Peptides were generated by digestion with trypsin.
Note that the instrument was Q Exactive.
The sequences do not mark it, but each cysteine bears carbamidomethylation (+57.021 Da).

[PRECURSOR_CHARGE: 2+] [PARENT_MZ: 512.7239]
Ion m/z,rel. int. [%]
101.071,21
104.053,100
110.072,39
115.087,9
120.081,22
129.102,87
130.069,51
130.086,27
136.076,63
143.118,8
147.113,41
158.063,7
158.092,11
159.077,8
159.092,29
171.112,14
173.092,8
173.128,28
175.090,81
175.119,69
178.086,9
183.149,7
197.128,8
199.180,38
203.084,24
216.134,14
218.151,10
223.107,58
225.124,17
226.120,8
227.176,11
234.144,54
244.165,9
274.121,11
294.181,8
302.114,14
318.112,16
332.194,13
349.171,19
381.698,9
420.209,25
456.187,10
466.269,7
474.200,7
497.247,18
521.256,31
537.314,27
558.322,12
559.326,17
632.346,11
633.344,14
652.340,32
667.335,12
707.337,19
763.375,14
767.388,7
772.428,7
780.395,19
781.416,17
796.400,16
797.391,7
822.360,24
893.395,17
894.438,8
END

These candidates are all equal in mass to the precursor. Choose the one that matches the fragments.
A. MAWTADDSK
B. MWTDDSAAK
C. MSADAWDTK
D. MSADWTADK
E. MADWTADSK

Answer E: MADWTADSK. Matching b and y ions: 6 for A, 3 for B, 2 for C, 2 for D and 10 for E.

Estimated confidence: 99%
Peaks accounted for:
* 104.053 = Imm-M
* 129.102 = y1-18
* 175.090 = a2
* 234.144 = y2
* 147.113 = y1
* 521.256 = y5
* 159.092 = Imm-W
* 130.086 = y1-17
* 420.209 = y4
* 203.084 = b2
* 822.360 = y7
* 349.171 = y3
* 707.337 = y6
* 893.395 = y8
* 318.112 = b3
* 216.134 = y2-18
* 474.200 = internal ADWT